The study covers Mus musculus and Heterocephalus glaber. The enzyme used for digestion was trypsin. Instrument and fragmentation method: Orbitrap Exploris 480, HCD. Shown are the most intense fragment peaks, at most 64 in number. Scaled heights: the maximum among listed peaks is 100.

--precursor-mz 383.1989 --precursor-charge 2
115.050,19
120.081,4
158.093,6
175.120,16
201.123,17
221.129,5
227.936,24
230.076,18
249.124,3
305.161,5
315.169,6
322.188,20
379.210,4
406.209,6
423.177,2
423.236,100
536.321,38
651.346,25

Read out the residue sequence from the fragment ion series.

Charge 2+ and m/z 383.1989 put the neutral mass of the precursor at 764.383 Da.

Beginning at water plus a proton (19.018), read the y ions from the C-terminus:
y1 175.120: +156.102 = R
y2 322.188: +147.068 = F
y3 423.236: +101.048 = T
y4 536.321: +113.085 = L/I
y5 651.346: +115.025 = D
Taking the last y ion from MH+ leaves 114.04 = tentatively N, or G + G

The b series is read from the N-terminus and starts from a proton (1.007):
b? 115.050: +114.043 = tentatively N, or G + G
b? 230.076: +115.026 = D

These steps get as far as [114.043 Da]DLTFR, leaving the gaps open. Leu and Ile weigh the same, so both are written L.

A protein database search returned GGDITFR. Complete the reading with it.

114.043 = GG (calculated 114.043)
Whole peptide: calculated 764.382 Da, measured 764.383.

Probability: 99%
Marked peaks: {"b2": 115.050, "imm. F": 120.081, "y1-NH3": 158.093, "y1": 175.120, "TF-CO internal": 221.129, "b3": 230.076, "TF internal": 249.124, "y2-NH3": 305.161, "y2": 322.188, "y3-NH3": 406.209, "y3": 423.236, "y4": 536.321, "y5": 651.346}